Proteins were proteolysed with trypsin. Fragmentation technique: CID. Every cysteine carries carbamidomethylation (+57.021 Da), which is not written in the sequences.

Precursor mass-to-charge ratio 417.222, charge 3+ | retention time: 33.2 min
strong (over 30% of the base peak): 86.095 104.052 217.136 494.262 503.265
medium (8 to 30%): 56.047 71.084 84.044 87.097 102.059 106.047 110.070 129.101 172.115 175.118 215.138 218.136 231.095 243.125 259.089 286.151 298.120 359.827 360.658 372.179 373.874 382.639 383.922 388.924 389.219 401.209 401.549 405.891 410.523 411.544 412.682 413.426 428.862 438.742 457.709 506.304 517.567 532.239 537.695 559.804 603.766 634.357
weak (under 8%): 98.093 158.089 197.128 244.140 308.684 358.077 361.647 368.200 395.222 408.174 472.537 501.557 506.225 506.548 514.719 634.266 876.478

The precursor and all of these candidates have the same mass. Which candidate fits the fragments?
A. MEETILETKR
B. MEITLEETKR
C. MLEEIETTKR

Selected: C, MLEEIETTKR. Matched b and y ion counts: 2 for A, 4 for B and 6 for C.

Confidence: 99%
Marked peaks:
84.044  immonium E-H2O
86.095  immonium L/I
104.052  immonium M
158.089  y1-NH3
175.118  y1
217.136  a2
231.095  int ET
372.179  int LEE
411.544  precursor-NH3³⁺
438.742  y7²⁺
494.262  y8-H2O²⁺
503.265  y8²⁺
559.804  y9²⁺
634.357  y5
876.478  y7